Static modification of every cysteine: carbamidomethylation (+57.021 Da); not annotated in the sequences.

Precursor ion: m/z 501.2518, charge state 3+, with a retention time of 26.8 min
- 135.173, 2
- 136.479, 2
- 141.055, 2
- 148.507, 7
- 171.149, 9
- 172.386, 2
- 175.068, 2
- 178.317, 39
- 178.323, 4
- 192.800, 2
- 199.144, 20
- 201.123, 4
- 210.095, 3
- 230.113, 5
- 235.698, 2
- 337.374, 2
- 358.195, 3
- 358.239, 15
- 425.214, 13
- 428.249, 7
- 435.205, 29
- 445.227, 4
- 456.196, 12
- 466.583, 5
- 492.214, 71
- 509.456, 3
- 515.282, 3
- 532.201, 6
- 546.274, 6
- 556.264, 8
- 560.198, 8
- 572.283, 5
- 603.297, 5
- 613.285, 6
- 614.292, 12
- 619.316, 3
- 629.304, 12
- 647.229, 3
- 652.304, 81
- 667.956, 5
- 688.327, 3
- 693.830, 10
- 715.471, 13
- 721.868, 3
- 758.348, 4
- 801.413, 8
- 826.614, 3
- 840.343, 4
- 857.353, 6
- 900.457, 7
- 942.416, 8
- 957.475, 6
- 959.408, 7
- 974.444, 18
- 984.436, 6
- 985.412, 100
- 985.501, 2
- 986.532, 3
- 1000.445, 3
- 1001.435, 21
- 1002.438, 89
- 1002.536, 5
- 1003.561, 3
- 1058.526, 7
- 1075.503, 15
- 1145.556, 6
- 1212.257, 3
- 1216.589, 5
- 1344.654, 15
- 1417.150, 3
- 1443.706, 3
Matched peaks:
m/z 619.316: y6
m/z 652.304: y12++
m/z 435.205: y12+++
m/z 358.195: z3 +AQR
m/z 445.227: z4 +S
m/z 546.274: z5 +T
m/z 603.297: z6 +G
m/z 1075.503: z10
m/z 693.830: z13++ +VPD
m/z 199.144: b2 +VV
m/z 428.249: c4
m/z 515.282: c5 +S
m/z 900.457: c8 +FTH
m/z 957.475: c9 +G
m/z 1058.526: c10 +T
m/z 1145.556: c11 +S
m/z 1216.589: c12 +A
m/z 1344.654: c13 +Q
m/z 171.149: a2
What it could be:
#1 VVPDSFTHGTSAQR (prob. 0.99)
Formula: C64H100N20O22; Calculated mass: 1500.7321 Da; Precursor error: +1.0 ppm; Share of listed intensity explained: 29%; Cleavages seen: 10 of 13; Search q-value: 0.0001; Observed mass: 1500.734 Da; Order not fixed by the main ion series: P3-D4, F6-H8

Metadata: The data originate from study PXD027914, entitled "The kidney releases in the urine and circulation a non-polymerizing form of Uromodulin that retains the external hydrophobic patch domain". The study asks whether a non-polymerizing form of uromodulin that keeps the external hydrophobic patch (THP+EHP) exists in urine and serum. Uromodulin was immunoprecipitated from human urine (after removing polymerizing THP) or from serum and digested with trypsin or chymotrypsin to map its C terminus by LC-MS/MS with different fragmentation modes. The sample: organism: Homo sapiens; method: Orbitrap Fusion Lumos, trypsin digest, EThcD. The proteins underwent trypsin digestion. Fragmentation by EThcD.